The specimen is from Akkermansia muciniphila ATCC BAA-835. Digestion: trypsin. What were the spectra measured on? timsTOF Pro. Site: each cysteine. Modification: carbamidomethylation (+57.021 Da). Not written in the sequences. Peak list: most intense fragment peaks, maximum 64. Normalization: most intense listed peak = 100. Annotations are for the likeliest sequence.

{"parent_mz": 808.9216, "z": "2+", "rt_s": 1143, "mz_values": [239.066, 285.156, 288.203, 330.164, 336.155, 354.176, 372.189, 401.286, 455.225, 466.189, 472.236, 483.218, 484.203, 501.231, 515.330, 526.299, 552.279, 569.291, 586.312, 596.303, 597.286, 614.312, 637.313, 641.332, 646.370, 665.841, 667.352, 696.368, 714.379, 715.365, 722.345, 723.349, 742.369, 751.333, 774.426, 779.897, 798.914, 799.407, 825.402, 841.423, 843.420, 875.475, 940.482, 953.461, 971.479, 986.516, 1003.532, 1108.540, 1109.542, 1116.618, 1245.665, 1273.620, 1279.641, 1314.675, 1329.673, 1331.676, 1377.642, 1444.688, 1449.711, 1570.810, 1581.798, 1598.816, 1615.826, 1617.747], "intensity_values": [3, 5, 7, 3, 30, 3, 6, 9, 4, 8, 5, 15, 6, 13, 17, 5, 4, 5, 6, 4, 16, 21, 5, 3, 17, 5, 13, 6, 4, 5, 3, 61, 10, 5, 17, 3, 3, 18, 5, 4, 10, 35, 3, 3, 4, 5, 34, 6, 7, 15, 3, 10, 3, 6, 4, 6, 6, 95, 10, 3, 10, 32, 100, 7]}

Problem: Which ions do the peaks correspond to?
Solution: b3 285.156, y2 288.203, int(ISE) 330.164, b4-H2O 354.176, b4 372.189, y3 401.286, b5-H2O 483.218, b5-NH3 484.203, b5 501.231, y4 515.330, b6-H2O 596.303, b6-NH3 597.286, b6 614.312, y5 646.370, y12-H2O^2+ 714.379, b7 742.369, y6 774.426, b8-H2O 825.402, b8 843.420, y7 875.475, b9-H2O 953.461, b9 971.479, y8-NH3 986.516, y8 1003.532, y9 1116.618, y10 1245.665, y11-H2O 1314.675

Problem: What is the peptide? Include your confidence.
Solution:
#1 GNISELQTQMNLIR 0.99

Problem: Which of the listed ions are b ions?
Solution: b3, b4, b5, b6, b7, b8 and b9.